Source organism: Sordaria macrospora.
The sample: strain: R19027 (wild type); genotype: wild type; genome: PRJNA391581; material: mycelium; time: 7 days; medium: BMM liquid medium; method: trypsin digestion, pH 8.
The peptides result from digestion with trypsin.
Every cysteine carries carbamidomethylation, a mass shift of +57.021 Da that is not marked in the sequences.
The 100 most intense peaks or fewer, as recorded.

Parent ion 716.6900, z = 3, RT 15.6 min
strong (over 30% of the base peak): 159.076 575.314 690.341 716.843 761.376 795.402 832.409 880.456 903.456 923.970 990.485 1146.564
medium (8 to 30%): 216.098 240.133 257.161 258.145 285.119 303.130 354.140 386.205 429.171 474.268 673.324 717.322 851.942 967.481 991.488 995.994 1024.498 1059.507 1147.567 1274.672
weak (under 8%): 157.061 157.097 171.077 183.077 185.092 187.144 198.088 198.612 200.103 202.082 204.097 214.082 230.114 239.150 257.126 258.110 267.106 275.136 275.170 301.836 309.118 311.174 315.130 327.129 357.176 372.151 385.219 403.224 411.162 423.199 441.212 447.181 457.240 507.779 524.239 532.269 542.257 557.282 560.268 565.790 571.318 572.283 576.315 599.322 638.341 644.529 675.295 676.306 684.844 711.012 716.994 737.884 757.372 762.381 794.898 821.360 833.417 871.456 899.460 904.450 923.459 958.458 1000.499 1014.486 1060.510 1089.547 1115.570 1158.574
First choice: TGGSSGIDAQKGVSAAAN[Deamidated]TAQQK
Match confidence: near certain, 99%
Runners-up: -
Modifications: deamidation on N18
Theoretical neutral mass: 2147.0455 Da
Share of listed intensity explained: 68%
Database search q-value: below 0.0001
Source protein: DNA ligase (SMACR_00082, A0A8S8ZKB7)
Position in protein: 253-275
Taxon: Sordaria macrospora
Peaks accounted for:
157.097,internal GV
159.076,b2
198.088,b3-H2O
200.103,internal AQ
202.082,internal GGS
216.098,b3
230.114,internal SAA
257.126,internal QQ
257.161,y2-H2O
258.110,internal AAN[Deamidated]
258.145,y2-NH3
275.136,a4
275.170,y2
285.119,b4-H2O
303.130,b4
315.130,internal DAQ
357.176,internal GIDA
372.151,b5-H2O
385.219,y3-H2O
386.205,y3-NH3
403.224,y3
429.171,b6-H2O
447.181,b6
457.240,y4-NH3
474.268,y4
532.269,a7
542.257,b7-H2O
560.268,b7
575.314,y5
576.315,y5 isotope
673.324,y6-NH3
675.295,b8
690.341,y6
711.012,p-NH3+++
761.376,y7
762.381,y7 isotope
794.898,y16++
832.409,y8
833.417,y8 isotope
903.456,y9
923.459,y19++
958.458,y20-NH3++
990.485,y10
991.488,y10 isotope
1059.507,b12
1060.510,b12 isotope
1089.547,y11
1146.564,y12
1147.567,y12 isotope
1158.574,b13
1274.672,y13